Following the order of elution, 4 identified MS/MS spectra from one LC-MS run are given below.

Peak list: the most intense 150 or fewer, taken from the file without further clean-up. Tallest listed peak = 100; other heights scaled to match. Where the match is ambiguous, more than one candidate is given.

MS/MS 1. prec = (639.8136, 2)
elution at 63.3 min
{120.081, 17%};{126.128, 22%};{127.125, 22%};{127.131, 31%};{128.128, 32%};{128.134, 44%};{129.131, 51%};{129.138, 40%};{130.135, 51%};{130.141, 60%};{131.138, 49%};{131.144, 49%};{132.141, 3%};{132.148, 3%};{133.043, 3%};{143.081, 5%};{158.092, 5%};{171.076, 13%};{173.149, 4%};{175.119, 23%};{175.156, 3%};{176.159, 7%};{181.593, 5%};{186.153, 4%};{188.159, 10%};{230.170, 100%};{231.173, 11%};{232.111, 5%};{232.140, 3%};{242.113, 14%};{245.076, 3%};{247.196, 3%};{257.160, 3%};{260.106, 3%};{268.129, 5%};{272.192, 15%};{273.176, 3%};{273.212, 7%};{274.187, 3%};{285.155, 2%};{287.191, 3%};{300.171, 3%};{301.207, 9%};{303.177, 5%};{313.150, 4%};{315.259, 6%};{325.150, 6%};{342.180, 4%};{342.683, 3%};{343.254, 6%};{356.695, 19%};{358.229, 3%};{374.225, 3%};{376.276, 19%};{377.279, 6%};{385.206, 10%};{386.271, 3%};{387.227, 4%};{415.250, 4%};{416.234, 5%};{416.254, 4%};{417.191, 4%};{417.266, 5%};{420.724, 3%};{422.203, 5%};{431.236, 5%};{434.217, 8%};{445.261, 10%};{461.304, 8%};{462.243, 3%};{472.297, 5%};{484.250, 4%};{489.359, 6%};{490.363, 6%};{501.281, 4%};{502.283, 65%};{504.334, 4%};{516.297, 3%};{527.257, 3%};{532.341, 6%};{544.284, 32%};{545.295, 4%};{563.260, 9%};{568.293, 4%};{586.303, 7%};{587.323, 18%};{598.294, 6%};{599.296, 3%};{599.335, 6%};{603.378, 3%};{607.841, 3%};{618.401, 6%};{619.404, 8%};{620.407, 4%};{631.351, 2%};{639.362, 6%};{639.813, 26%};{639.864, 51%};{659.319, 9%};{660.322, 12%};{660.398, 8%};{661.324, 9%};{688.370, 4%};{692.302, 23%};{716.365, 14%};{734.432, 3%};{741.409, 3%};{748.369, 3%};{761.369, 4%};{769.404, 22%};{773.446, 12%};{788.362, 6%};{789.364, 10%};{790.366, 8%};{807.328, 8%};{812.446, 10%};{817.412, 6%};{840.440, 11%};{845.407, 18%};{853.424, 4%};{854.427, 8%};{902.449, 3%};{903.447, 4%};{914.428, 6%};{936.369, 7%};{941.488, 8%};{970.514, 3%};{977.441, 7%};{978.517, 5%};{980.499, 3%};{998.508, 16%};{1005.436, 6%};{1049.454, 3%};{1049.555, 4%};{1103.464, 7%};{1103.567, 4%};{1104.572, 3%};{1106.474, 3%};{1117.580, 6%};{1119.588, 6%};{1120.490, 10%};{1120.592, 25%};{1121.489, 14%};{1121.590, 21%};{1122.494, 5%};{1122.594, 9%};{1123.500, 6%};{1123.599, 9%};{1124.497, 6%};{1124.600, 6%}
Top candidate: [+229.1629]-IEDEEC[+57.0215]VR
How sure: 0.99
Competing matches: n/a
Calculated mass: 1277.6125 Da; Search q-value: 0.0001; Order taken from the database: none
Assignments: reporter ion at 126.128, reporter ion at 127.125, reporter ion at 127.131, reporter ion at 128.128, reporter ion at 128.134, reporter ion at 129.131, reporter ion at 129.138, reporter ion at 130.135, reporter ion at 130.141, reporter ion at 131.138, reporter ion at 131.144, reporter ion iso1 at 132.141, reporter ion iso1 at 132.148, C(cam) immonium at 133.043, y1-NH3 at 158.092, y1 at 175.119, cleaved tag at 230.170, cleaved tag iso1 at 231.173, y2-NH3 at 257.160, y2 at 274.187, a1 at 315.259, b1 at 343.254, y3-NH3 at 417.191, y3 at 434.217, b2 at 472.297, y4 at 563.260, b3 at 587.323, parent++ at 639.813, a4 at 688.370, y5 at 692.302, b4 at 716.365, y6 at 807.328, a5 at 817.412, b5 at 845.407, y7 at 936.369, a6 at 977.441, b6 at 1005.436

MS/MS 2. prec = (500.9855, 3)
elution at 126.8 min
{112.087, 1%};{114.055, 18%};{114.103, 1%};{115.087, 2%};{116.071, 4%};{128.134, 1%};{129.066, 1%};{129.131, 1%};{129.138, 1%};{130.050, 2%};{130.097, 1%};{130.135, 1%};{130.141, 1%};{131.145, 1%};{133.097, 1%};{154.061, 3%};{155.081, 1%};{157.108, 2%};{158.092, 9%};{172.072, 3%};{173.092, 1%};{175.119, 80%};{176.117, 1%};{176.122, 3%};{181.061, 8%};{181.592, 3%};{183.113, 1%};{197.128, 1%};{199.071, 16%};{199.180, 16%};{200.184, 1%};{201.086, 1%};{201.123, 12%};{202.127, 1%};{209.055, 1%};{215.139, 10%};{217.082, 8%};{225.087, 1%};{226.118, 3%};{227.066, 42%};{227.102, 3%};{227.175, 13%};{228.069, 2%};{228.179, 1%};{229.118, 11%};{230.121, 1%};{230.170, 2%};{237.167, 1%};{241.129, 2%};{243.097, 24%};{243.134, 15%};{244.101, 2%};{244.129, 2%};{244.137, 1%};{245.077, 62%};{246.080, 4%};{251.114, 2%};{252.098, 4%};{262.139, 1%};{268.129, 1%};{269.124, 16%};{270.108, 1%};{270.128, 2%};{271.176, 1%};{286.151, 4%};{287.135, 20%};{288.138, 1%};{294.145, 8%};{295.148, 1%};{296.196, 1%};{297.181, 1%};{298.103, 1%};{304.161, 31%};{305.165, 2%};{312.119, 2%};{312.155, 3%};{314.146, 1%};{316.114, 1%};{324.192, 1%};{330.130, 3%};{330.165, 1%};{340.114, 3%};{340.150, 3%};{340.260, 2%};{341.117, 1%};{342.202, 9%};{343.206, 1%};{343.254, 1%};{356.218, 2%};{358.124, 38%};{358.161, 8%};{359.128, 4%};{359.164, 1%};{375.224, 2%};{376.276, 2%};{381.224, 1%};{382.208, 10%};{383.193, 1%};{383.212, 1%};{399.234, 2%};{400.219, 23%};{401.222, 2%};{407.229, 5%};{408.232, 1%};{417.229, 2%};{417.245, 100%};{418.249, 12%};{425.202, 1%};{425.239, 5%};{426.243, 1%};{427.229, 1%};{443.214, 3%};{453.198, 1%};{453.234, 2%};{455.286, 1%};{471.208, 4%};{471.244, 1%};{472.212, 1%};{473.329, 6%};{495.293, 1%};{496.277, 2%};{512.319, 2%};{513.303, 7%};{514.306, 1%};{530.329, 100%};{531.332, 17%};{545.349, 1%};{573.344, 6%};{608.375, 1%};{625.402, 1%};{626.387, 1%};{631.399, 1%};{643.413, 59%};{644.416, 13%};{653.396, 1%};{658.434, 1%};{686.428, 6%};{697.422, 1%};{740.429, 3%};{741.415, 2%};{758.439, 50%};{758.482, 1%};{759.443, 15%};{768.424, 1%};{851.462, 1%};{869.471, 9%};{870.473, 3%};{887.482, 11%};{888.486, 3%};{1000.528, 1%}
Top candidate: [+229.1629]-LTEIIASAPK[+229.1629]
How sure: 0.85
Competing matches: n/a
Calculated mass: 1499.9329 Da; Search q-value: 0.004; Protein: Ribosome quality control complex subunit NEMF (NEMF, A0A4X1SHJ1); Order taken from the database: T2-E3, I5-A6, S7-A8
Assignments: reporter ion at 128.134, reporter ion at 129.131, reporter ion at 129.138, reporter ion at 130.135, reporter ion at 130.141, reporter ion at 131.145, cleaved tag at 230.170, y2++ at 237.167, b1 at 343.254, y1 at 376.276, y2 at 473.329, a3 at 545.349, b3 at 573.344, y4 at 631.399, a4 at 658.434, b4 at 686.428

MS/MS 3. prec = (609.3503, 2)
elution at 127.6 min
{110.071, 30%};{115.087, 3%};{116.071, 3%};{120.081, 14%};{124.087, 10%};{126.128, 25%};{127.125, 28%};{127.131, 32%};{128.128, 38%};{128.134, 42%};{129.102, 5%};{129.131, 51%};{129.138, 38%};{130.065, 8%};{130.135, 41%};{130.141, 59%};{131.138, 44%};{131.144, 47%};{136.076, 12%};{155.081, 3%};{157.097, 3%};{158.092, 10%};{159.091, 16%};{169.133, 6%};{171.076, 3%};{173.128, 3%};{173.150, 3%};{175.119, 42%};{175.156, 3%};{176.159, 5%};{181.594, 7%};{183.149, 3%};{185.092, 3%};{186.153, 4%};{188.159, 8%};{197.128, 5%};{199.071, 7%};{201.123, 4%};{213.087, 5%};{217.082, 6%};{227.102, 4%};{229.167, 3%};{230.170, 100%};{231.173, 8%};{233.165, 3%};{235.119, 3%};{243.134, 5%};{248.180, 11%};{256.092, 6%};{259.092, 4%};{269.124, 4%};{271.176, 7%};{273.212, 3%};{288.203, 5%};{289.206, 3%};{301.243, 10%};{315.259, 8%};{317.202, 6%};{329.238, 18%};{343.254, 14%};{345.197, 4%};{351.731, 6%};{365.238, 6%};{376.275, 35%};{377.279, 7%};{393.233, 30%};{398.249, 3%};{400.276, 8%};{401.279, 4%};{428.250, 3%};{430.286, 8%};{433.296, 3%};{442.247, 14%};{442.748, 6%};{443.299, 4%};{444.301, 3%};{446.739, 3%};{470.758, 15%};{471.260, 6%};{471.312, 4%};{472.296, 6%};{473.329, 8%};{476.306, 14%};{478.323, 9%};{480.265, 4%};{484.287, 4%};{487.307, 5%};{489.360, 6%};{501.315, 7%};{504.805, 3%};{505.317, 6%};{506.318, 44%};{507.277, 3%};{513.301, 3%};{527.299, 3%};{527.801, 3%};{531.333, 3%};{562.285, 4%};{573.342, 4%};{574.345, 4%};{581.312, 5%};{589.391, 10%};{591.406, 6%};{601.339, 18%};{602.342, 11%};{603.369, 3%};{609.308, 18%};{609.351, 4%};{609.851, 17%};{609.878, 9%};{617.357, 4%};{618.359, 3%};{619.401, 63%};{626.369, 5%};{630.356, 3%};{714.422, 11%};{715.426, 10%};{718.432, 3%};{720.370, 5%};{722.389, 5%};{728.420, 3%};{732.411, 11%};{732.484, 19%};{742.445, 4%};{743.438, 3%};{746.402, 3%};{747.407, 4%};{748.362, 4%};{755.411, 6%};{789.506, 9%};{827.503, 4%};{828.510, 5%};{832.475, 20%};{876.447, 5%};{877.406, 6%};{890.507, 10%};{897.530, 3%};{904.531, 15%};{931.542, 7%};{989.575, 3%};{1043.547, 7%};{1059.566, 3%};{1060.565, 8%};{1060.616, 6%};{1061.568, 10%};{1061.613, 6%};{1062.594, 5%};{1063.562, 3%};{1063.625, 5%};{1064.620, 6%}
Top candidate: [+229.1629]-LEELLSER
How sure: 0.90
Competing matches: n/a
Calculated mass: 1216.6866 Da; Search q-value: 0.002; Order taken from the database: S6-E7
Assignments: reporter ion at 126.128, reporter ion at 127.125, reporter ion at 127.131, reporter ion at 128.128, reporter ion at 128.134, reporter ion at 129.131, reporter ion at 129.138, reporter ion at 130.135, reporter ion at 130.141, reporter ion at 131.138, reporter ion at 131.144, y1-NH3 at 158.092, y1 at 175.119, cleaved tag at 230.170, cleaved tag iso1 at 231.173, a1 at 315.259, b1 at 343.254, b2 at 472.296, a3 at 573.342, b3 at 601.339, b3 iso1 at 602.342, parent++ at 609.351, y5 at 617.357, b4 at 714.422, b4 iso1 at 715.426, y6 at 746.402, b5 at 827.503
Likely co-fragmented peptide: [+229.1629]-VFLENVIR, 2+, precursor 609.87. Ions: y2 at 288.203, b2 at 476.306, y4 at 501.315, b3 at 589.391, y5 at 630.356, b4 at 718.432, y6 at 743.438, b5 at 832.475, y7 at 890.507, b6 at 931.542

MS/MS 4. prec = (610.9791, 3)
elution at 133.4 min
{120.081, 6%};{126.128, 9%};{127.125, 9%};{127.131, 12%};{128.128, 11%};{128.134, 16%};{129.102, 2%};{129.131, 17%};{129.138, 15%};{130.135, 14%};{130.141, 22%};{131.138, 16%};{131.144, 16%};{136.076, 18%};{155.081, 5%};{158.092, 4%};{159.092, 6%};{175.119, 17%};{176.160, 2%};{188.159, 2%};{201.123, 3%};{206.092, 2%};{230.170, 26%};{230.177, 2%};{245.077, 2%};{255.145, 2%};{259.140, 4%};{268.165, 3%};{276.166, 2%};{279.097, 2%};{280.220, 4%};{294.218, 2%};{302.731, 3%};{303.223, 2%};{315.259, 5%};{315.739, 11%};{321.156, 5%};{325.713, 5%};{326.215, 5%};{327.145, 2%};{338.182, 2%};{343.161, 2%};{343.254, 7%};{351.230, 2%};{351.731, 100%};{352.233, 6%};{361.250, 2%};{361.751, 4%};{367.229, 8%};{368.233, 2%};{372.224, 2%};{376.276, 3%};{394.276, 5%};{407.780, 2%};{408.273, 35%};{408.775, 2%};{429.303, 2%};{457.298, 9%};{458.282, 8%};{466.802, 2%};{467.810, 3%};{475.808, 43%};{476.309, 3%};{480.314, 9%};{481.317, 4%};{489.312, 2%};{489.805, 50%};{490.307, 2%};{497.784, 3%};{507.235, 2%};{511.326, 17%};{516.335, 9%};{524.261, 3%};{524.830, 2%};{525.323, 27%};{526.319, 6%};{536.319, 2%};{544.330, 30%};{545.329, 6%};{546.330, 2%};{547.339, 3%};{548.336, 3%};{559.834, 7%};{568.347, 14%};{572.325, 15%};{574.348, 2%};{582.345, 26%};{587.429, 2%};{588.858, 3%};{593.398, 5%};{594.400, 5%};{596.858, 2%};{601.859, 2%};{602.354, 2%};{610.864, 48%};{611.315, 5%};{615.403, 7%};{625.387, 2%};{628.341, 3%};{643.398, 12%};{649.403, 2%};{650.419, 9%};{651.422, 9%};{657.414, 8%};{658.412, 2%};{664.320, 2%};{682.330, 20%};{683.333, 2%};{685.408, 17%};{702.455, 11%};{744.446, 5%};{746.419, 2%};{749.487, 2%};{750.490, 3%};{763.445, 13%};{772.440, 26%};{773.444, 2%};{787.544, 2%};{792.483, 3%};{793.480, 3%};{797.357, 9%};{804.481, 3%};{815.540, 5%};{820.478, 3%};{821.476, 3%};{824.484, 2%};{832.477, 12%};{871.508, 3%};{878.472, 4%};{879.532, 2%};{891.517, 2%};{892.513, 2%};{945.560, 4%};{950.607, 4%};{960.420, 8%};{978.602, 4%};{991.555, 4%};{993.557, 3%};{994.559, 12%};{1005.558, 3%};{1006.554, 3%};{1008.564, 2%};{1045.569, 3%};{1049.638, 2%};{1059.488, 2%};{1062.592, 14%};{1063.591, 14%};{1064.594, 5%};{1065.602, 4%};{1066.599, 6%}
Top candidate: [+229.1629]-INSVEVYDGTWYR
How sure: 0.99
Competing matches: n/a
Calculated mass: 1829.9151 Da; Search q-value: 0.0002; Order taken from the database: G9-T10
Assignments: reporter ion at 126.128, reporter ion at 127.125, reporter ion at 127.131, reporter ion at 128.128, reporter ion at 128.134, reporter ion at 129.131, reporter ion at 129.138, reporter ion at 130.135, reporter ion at 130.141, reporter ion at 131.138, reporter ion at 131.144, Y immonium at 136.076, y1-NH3 at 158.092, W immonium at 159.092, y1 at 175.119, cleaved tag at 230.170, a1 at 315.259, y2-NH3 at 321.156, y2 at 338.182, b1 at 343.254, a2 at 429.303, b2 at 457.298, y3-NH3 at 507.235, a3 at 516.335, y3 at 524.261, b3-H2O at 526.319, b3 at 544.330, b3 iso1 at 545.329, b3 iso2 at 546.330, a4 at 615.403, b4-H2O at 625.387, b4 at 643.398, y5-H2O at 664.320, y5 at 682.330, y5 iso1 at 683.333, a5 at 744.446, b5 at 772.440, b5 iso1 at 773.444, y6 at 797.357, b6 at 871.508, y7 at 960.420, y8 at 1059.488
Likely co-fragmented peptide: [+229.1629]-LDNIFLTR, 2+, precursor 610.87. Ions: y2 at 276.166, b2 at 458.282, y4 at 536.319, b3 at 572.325, y5 at 649.403, b4 at 685.408, y6 at 763.445, b5 at 832.477, y7 at 878.472, b6 at 945.560

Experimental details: Source species: Sus scrofa domesticus. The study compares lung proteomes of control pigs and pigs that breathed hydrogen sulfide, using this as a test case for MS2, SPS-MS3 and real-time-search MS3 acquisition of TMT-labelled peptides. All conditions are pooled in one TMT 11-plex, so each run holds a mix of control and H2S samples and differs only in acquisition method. Cleavage enzyme: trypsin. Instrument: Orbitrap Fusion Lumos; fragmentation: HCD.